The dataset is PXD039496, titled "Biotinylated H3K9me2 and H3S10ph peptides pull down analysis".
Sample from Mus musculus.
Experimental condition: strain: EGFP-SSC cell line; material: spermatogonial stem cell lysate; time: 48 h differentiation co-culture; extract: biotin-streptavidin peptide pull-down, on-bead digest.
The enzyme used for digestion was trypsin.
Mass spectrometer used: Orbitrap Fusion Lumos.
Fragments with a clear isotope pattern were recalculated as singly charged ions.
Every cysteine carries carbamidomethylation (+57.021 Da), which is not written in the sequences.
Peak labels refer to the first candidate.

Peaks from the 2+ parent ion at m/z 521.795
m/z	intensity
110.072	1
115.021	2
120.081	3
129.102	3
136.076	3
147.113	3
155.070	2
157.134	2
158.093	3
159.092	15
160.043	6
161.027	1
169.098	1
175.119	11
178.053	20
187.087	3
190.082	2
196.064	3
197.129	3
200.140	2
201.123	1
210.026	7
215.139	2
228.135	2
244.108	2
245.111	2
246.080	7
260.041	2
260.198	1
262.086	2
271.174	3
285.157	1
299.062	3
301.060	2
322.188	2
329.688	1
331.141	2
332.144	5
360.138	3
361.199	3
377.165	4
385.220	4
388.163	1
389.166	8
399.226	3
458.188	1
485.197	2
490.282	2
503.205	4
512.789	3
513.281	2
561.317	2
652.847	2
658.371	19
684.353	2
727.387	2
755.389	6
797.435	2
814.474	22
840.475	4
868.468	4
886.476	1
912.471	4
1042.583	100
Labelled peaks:
  158.093 y_1-NH3
  175.119 y_1
  201.123 a_2
  271.174 y_2-NH3
  329.688 y_6++
  385.220 b_3
  399.226 y_7-NH3++
  490.282 y_4
  512.789 prec-H2O++
  513.281 prec-NH3++
  561.317 y_5
  658.371 y_6
  684.353 b_6
  755.389 b_7
  797.435 y_7-NH3
  814.474 y_7
  840.475 a_8
  868.468 b_8
  912.471 y_8-NH3
  1042.583 prec
Top candidate: LDRPAMALR
Certainty: 0.99
Elemental formula: C44H79N15O12S
Calculated mass: 1041.5753 Da
Bonds covered: 7 of 8
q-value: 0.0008
Protein match: Inactive peptidyl-prolyl cis-trans isomerase FKBP6 (Fkbp6, Q91XW8)
Protein positions: 232-240